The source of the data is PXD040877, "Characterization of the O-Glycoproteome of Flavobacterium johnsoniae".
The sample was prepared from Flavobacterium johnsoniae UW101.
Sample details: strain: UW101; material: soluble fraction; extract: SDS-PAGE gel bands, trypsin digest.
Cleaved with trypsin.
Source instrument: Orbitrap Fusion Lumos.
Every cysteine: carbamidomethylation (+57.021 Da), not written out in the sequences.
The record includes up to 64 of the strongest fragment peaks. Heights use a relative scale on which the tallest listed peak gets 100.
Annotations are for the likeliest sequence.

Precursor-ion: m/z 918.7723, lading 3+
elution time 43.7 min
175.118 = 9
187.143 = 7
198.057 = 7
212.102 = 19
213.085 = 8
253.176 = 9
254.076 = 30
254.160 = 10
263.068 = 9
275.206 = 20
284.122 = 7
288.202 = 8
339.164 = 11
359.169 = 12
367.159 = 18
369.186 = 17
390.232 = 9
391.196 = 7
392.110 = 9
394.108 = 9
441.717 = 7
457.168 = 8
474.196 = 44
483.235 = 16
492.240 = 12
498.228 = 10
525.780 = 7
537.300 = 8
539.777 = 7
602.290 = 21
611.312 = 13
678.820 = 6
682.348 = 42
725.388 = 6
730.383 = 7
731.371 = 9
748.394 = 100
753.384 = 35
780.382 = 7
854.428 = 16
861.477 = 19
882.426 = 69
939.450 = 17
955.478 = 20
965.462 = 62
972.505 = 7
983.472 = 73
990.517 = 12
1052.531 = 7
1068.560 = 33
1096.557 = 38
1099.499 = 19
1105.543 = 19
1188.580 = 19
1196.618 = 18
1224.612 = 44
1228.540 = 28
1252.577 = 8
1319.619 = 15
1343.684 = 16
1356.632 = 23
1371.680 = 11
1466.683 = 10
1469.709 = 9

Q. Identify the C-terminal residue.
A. Residue: lysine (K).

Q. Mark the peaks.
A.
* 748.39 = y(6)
* 983.47 = b(9)
* 882.43 = b(8)
* 965.46 = b(9)-H2O
* 1224.61 = b(11)
* 474.20 = internal-PNFD
* 682.35 = b(6)
* 1096.56 = b(10)
* 753.38 = b(7)
* 1068.56 = a(10)
* 602.29 = internal-PNFDK
* 275.21 = y(2)
* 955.48 = a(9)
* 861.48 = y(7)
* 212.10 = internal-PN
* 1105.54 = y(9)
* 1188.58 = y(10)-CH4SO
* 1196.62 = a(11)
* 369.19 = b(3)
* 483.24 = b(9)-H2O²⁺
* 1343.68 = a(12)
* 854.43 = a(8)
* 1319.62 = y(11)-CH4SO
* 611.31 = b(5)
* 359.17 = internal-PNF
* 492.24 = b(9)²⁺
* 990.52 = y(8)
* 1371.68 = b(12)
* 254.16 = b(2)
* 498.23 = b(4)
* 1466.68 = y(12)-CH4SO
* 731.37 = y(6)-NH3
* 390.23 = y(3)
* 263.07 = internal-M[Oxidation]D
* 392.11 = internal-M[Oxidation]DE
* 394.11 = internal-MM[Oxidation]D
* 537.30 = y(4)
* 213.09 = internal-PD
* 1252.58 = y(10)
* 730.38 = y(6)-H2O
* 539.78 = b(10)-H2O²⁺
* 972.51 = y(8)-H2O
* 441.72 = b(8)²⁺
* 391.20 = internal-FDK
* 725.39 = a(7)

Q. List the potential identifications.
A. RPDELAAETIQFMM[Oxidation]DELPNFDKK
Match probability: 85%
Other possibilities: RPDELAAETIQFM[Oxidation]MDELPNFDKK, probability 15%
Too few site-determining ions to place the modification firmly.